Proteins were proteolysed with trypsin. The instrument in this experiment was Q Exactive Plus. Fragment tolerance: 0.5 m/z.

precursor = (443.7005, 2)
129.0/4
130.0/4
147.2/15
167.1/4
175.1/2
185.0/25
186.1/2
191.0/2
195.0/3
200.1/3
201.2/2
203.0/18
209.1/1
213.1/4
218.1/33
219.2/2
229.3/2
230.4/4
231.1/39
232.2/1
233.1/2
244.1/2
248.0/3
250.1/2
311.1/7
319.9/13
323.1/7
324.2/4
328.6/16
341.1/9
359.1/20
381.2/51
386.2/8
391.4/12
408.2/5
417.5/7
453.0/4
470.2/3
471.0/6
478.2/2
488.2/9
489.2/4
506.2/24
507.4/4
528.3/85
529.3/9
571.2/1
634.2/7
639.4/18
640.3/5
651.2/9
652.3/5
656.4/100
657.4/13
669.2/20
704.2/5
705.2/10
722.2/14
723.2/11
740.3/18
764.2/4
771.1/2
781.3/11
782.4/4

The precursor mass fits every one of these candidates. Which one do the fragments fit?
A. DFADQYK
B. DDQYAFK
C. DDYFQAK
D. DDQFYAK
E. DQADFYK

Option D.

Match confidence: 99%
Identified fragments:
- 656.4: y5
- 528.3: y4
- 381.2: y3
- 231.1: b2
- 218.1: y2
- 506.2: b4
- 359.1: b3
- 669.2: b5
- 203.0: a2
- 639.4: y5-17
- 740.3: b6
- 328.6: y5^2
- 147.2: y1
- 657.4: y5 iso1
- 529.3: y4 iso1
- 341.1: b3-18
- 651.2: b5-18
- 488.2: b4-18
- 386.2: y6^2
- 640.3: y5-17 iso1
- 507.4: b4 iso1
- 213.1: b2-18
- 200.1: y2-18
- 478.2: a4